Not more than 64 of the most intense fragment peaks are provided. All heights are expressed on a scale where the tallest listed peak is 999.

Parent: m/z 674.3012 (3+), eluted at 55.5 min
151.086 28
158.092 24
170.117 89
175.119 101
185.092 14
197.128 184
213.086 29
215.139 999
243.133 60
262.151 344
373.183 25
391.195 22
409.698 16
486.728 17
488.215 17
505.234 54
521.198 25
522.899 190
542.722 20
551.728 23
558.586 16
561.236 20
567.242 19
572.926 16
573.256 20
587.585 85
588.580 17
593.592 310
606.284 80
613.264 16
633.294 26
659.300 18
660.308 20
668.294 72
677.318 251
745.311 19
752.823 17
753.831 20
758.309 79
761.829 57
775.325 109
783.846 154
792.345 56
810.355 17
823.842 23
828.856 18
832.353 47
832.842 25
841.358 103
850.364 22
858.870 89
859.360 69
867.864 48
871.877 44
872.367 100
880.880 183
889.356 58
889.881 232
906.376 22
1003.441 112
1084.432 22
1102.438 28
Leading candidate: unidentified
Observed mass: 2019.882 Da

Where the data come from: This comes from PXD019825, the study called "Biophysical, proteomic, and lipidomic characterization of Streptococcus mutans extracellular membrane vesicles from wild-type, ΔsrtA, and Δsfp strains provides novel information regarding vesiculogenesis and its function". The analysed material came from Streptococcus mutans serotype C. Conditions of this sample: material: cytoplasmic membrane; medium: Terleckyj defined medium; genotype: sfp deletion. The sample was digested using trypsin. Data were collected on Q Exactive HF.